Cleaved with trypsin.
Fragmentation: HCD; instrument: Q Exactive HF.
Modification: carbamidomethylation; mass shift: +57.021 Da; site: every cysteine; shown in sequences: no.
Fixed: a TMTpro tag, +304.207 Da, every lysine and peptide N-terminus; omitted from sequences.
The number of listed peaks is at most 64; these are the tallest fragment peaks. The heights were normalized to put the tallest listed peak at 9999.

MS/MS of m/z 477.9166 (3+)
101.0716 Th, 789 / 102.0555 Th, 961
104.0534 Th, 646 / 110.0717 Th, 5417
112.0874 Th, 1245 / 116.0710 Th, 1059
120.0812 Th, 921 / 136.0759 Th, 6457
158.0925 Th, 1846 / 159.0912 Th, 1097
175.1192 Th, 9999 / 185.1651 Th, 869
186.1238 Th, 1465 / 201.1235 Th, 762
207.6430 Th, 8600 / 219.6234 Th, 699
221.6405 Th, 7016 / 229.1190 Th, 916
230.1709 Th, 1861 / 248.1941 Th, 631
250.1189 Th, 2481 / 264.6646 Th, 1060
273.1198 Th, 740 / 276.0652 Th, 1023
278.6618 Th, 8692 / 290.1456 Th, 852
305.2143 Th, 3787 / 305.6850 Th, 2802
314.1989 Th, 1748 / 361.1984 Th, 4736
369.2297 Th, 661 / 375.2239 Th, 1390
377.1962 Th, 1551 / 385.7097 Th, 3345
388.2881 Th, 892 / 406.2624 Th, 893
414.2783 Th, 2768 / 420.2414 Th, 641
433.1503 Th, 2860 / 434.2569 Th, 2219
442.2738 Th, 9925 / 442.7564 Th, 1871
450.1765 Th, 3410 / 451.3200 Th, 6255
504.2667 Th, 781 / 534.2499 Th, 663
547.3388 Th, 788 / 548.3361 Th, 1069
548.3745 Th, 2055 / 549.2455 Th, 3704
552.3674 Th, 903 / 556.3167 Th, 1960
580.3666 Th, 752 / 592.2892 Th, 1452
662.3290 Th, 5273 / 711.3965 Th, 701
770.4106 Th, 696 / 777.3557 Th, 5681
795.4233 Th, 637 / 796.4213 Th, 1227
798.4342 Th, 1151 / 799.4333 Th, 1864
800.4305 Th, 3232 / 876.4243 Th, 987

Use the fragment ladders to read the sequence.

Precursor neutral mass is 1430.728 Da (m/z 477.9166, charge state 3+).

y series (read from the C-terminus; start 19.018, water plus a proton):
y1 175.1192: +156.1014 = R
y2 290.1456: +115.0264 = D
y3 450.1765: +160.0309 = C(+57.02)
y4 549.2455: +99.0690 = V
y5 662.3290: +113.0835 = L/I
y6 777.3557: +115.0267 = D
y7 876.4243: +99.0686 = V
End of the y ladder to MH+: 555.31 = maybe H + N, after taking off the terminal +304.21; order not shown

From the N-terminus, the b series, with one proton (1.007) as its origin:
b1 442.2738: +441.2665 = H with the terminal +304.21
b2 556.3167: +114.0429 = N
b4 770.4106: +214.0939 = maybe D + V; order not shown

The matched sequence, HNVDLVCDR, has a theoretical mass of 1430.726 Da. These steps cannot tell L from I.

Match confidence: secure
Matched peaks: Imm-H = 110.0717; Imm-R-NH3 = 112.0874; y(1)-NH3 = 158.0925; y(1) = 175.1192; internal DL-CO = 201.1235; b(1)^2 = 221.6405; internal DL = 229.1190; y(2)-NH3 = 273.1198; internal CD = 276.0652; b(2)^2 = 278.6618; y(2) = 290.1456; tag ion = 305.2143; b(4)-NH3^2 = 377.1962; b(4)^2 = 385.7097; a(1) = 414.2783; y(3)-NH3 = 433.1503; b(1) = 442.2738; y(3) = 450.1765; y(4) = 549.2455; b(2) = 556.3167; y(5) = 662.3290; b(4) = 770.4106; y(6) = 777.3557; y(7) = 876.4243